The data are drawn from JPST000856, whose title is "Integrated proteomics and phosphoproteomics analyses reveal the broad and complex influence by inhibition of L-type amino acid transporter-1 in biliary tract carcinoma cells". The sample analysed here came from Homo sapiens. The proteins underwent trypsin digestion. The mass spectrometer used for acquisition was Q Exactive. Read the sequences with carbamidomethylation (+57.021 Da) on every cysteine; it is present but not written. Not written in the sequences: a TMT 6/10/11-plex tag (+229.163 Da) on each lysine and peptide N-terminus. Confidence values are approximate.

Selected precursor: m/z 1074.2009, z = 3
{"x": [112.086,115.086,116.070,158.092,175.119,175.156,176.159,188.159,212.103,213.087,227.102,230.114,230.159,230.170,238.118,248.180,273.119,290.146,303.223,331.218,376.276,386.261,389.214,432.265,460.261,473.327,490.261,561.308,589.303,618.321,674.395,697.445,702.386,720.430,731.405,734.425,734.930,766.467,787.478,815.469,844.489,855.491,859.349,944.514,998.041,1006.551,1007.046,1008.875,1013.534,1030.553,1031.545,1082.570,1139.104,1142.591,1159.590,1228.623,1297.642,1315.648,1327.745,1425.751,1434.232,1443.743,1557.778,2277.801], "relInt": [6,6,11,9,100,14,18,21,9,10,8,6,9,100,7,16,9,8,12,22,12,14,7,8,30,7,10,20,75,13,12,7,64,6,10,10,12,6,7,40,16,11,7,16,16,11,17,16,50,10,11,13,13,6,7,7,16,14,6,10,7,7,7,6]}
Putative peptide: TEELIES(+79.97)PKLESS(+79.97)EGEIIQTVDR
Conf.: favoured, 75%
Could also be: TEELIES(+79.97)PKLES(+79.97)SEGEIIQTVDR (outside chance, 10%)
The doubt is over which residue is modified.
Protein: Protein SCAF11 (SCAF11, Q99590); Residues: 602-624; Protein's organism: Homo sapiens
Annotated peaks (best match): cleaved tag (230.170); y_1 (175.119); b_3 (589.303); b_4 (702.386); b_7-H3PO4 (1013.534); b_5 (815.469); b_2 (460.261); b_1 (331.218); a_3 (561.308); y_16-H3PO4^2+ M+1 (1007.046); y_7 (844.489); b_6 (944.514); y_12-H3PO4 (1315.648); y_5 (618.321); b_9-H3PO4^2+ M+1 (734.930); a_4 (674.395); a_1 (303.223); b_11-H3PO4^2+ (855.491); y_16-H3PO4^2+ (1006.551); y_6 (731.405); y_9 (1030.553); b_9-H3PO4^2+ (734.425); y_4 (490.261); QT-H2O internal (212.103); y_1-NH3 (158.092); y_2-NH3 (273.119); a_2 (432.265); y_2 (290.146); y_10 (1159.590); y_3 (389.214); PKLE internal (697.445); y_14-H3PO4 (1557.778); a_5 (787.478); y_11-H3PO4 (1228.623); QT internal (230.114); imm R-NH3 (112.086)